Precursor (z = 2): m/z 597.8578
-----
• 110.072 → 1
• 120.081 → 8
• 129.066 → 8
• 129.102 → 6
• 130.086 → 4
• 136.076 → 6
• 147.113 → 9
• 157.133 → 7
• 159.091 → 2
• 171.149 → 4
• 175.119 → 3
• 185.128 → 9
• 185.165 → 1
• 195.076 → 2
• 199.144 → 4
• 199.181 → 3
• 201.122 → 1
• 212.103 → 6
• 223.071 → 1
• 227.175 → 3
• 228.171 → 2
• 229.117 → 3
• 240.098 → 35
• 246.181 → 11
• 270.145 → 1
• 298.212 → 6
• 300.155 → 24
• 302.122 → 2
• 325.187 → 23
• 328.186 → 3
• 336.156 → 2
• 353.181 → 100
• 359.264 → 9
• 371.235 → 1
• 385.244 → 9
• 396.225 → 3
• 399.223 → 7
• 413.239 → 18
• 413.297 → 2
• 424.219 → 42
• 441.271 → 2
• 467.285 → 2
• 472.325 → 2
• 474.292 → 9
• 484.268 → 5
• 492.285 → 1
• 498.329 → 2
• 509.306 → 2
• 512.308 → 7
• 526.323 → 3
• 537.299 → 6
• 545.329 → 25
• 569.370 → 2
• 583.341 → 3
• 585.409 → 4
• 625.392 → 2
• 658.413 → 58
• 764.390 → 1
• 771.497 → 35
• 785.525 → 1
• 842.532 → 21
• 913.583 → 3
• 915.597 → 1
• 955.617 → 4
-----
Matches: {"(-17.03)-QQLAILADLVK": "99%"}
Modifications: cyclisation to pyroglutamate on the N-terminus
Formula: C55H95N13O16
Fragment assignments: 129.102 -> y1-18, 130.086 -> y1-17, 147.113 -> y1, 157.133 -> LA-28 internal, 185.128 -> LA internal, 199.181 -> IL-28 internal, 201.122 -> DL-28 internal, 212.103 -> a2, 223.071 -> b2-17, 227.175 -> IL internal, 228.171 -> y2-18, 229.117 -> DL internal, 240.098 -> b2, 246.181 -> y2, 298.212 -> LAI internal, 300.155 -> LAD internal, 325.187 -> a3, 328.186 -> DLV internal, 336.156 -> b3-17, 353.181 -> b3, 359.264 -> y3, 396.225 -> a4, 399.223 -> ADLV internal, 413.239 -> ILAD internal, 424.219 -> b4, 474.292 -> y4, 509.306 -> a5, 537.299 -> b5, 545.329 -> y5, 658.413 -> y6, 771.497 -> y7, 842.532 -> y8, 955.617 -> y9

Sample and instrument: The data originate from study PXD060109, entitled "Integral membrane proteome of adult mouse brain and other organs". Sampled organism(s): Mus musculus. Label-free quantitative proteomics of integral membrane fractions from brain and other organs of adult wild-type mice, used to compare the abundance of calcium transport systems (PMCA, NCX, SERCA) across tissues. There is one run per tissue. Experimental condition: genotype: wild type; material: intestine; extract: integral membrane fraction (carbonate-extracted); time: adult. Cleaved with trypsin.